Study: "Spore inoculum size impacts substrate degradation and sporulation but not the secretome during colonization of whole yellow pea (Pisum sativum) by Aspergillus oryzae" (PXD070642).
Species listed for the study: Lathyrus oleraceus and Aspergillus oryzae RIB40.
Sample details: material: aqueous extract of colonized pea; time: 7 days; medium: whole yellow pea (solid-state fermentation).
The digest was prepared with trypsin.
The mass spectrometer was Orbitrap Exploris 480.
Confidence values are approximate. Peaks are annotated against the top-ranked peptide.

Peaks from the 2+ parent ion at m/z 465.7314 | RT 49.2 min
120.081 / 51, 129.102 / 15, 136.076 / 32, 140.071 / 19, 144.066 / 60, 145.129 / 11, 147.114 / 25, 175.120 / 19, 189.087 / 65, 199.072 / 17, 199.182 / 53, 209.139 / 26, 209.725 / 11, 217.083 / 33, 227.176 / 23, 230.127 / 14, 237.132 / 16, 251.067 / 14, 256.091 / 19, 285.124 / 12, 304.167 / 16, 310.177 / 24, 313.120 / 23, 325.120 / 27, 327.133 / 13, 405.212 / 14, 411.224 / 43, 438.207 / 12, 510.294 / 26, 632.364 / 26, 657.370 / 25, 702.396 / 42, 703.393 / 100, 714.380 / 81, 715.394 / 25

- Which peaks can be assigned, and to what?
  imm F at 120.081; y1-18 at 129.102; imm Y at 136.076; y1 at 147.114; a2 at 189.087; b2-18 at 199.072; b2 at 217.083; b3-18 at 256.091; int. GFV at 304.167; y2 at 310.177; int. TGFV at 405.212; y3 at 411.224; y4 at 510.294; y5 at 657.370; y6 at 714.380

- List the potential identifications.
  1. DTGFVTYK - 99%

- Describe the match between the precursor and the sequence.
  m/z calculated: 465.7320. Resulting error: -1.3 ppm.

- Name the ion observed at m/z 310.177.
  m/z 310.177 is assigned as y2, that is, the last 2 residues (YK), charge 1+.

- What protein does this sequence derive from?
  Alpha-amylase A type-1/2 (amy1, P0C1B3, Aspergillus oryzae), residues 397 to 404; the same sequence is also encoded elsewhere (other genes: 1).

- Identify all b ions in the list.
  b2.